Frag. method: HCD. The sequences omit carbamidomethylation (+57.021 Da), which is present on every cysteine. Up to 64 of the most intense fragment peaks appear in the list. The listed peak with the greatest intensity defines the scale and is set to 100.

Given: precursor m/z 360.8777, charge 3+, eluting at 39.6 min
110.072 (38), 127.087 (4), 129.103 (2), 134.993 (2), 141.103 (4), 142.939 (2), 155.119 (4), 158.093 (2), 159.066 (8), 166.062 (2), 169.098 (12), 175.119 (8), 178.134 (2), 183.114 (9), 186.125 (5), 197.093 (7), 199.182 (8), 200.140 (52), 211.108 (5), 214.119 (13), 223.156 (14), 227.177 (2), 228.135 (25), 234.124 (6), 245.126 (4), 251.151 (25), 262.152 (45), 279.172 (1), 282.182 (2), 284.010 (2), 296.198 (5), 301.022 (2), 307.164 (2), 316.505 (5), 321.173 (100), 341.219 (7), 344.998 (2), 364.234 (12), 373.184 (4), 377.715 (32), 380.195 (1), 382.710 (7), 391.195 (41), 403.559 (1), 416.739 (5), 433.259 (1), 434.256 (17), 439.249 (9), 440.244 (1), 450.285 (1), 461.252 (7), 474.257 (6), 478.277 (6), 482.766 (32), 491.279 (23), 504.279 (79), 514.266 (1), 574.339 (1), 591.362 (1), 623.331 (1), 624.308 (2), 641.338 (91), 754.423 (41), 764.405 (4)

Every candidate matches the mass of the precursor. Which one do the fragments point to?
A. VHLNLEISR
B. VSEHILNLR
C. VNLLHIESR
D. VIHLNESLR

C. b and y ions matched to peaks: 4 for A, 2 for B, 11 for C and 3 for D.

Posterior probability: 0.99
Matched peaks: 175.119 [y1] | 262.152 [y2] | 391.195 [y3] | 504.279 [y4] | 641.338 [y5] | 321.173 [y5^2+] | 754.423 [y6] | 377.715 [y6^2+] | 434.256 [y7^2+] | 491.279 [y8^2+] | 214.119 [b2] | 158.093 [y1-NH3] | 245.126 [y2-NH3] | 373.184 [y3-H2O] | 623.331 [y5-H2O] | 624.308 [y5-NH3] | 482.766 [y8-NH3^2+] | 197.093 [b2-NH3] | 186.125 [a2] | 199.182 [int(LL-CO)] | 200.140 [int(NL-CO)] | 223.156 [int(LH-CO)] | 227.177 [int(LL)] | 228.135 [int(NL)] | 251.151 [int(LH)] | 341.219 [int(NLL)] | 364.234 [int(LLH)] | 380.195 [int(HIE)] | 478.277 [int(NLLH)] | 110.072 [H immonium]